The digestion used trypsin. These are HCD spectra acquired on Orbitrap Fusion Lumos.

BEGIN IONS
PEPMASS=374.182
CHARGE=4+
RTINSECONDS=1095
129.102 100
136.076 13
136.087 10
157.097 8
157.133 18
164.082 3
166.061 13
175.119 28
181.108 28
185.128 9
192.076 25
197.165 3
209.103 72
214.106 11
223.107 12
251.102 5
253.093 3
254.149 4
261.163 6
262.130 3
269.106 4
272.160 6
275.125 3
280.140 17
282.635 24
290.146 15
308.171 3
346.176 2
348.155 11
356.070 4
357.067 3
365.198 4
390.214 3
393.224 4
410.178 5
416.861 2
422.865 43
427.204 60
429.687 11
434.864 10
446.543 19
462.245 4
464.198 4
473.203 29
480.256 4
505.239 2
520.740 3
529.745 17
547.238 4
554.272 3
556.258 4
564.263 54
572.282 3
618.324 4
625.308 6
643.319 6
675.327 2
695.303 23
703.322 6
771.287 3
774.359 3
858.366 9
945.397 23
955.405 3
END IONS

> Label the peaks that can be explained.
175.119 (y1 +R) | 290.146 (y2 +D) | 427.204 (y3 +H) | 214.106 (y3++) | 564.263 (y4 +H) | 282.635 (y4++) | 695.303 (y5 +M) | 348.155 (y5++) | 858.366 (y6 +Y) | 429.687 (y6++) | 945.397 (y7 +S) | 473.203 (y7++) | 529.745 (y8++ +L) | 422.865 (y10+++ +HA) | 446.543 (y11+++ +A) | 157.097 (b2 +GV) | 410.178 (y3-NH3) | 547.238 (y4-NH3) | 464.198 (y7-H2O++) | 520.740 (y8-H2O++) | 556.258 (y9-H2O++) | 129.102 (a2) | 157.133 (AL-CO internal) | 181.108 (AH-CO internal) | 185.128 (AL internal) | 209.103 (AH internal) | 223.107 (SY-CO internal) | 251.102 (SY internal) | 253.093 (HD internal) | 254.149 (ALS-H2O internal) | 269.106 (MH internal) | 272.160 (ALS internal) | 275.125 (HH internal) | 280.140 (AHA internal) | 308.171 (VAH internal) | 393.224 (AHAL internal) | 136.076 (imm(Y))

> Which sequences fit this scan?
GVAHALSYMHHDR (confidence 0.99)

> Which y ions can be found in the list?
y1, y2, y3, y4, y5, y6, y7, y8, y10 and y11.

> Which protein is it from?
Probable leucine-rich repeat receptor-like protein kinase At1g35710 (At1g35710, Q9LP24), residues 961 to 973; the same sequence is also encoded elsewhere (other genes: 8).

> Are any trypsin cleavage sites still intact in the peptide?
None present.

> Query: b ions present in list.
b2.